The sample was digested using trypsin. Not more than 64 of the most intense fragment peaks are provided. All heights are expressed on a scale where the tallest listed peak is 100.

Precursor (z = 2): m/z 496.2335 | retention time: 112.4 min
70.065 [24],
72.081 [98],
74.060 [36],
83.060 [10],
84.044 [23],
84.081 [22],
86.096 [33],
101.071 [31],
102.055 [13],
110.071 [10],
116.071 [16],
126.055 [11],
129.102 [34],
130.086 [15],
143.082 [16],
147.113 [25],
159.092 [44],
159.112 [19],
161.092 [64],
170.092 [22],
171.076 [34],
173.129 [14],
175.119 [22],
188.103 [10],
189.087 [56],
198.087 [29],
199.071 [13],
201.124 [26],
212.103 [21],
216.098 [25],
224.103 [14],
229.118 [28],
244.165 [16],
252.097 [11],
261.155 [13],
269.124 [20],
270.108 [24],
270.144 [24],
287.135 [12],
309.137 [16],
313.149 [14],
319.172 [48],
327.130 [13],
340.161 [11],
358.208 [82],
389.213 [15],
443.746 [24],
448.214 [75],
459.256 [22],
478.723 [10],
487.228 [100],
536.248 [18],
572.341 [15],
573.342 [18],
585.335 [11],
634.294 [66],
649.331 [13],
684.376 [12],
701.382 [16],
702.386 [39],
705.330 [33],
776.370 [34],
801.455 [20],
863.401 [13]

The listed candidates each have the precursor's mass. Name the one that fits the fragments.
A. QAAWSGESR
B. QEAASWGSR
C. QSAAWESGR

Choice C, QSAAWESGR. A count of matched b and y ions gives 3 for A, 3 for B and 9 for C.

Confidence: almost certain
Assignments: 487.228 -> prec-18(2+); 448.214 -> y4; 634.294 -> y5; 319.172 -> y3; 159.092 -> W immonium; 776.370 -> y7; 705.330 -> y6; 101.071 -> a1; 198.087 -> b2-18; 216.098 -> b2; 270.108 -> b3-17; 84.044 -> E-18 immonium; 175.119 -> y1; 269.124 -> b3-18; 309.137 -> y5-17(2+); 863.401 -> y8; 199.071 -> b2-17; 102.055 -> E immonium; 287.135 -> b3; 340.161 -> b4-18; 188.103 -> a2
Likely also present: TSVEITPNK, 2+, precursor 494.77. Ions: 147.113 -> y1; 189.087 -> b2; 261.155 -> y2; 358.208 -> y3; 459.256 -> y4; 572.341 -> y5; 701.382 -> y6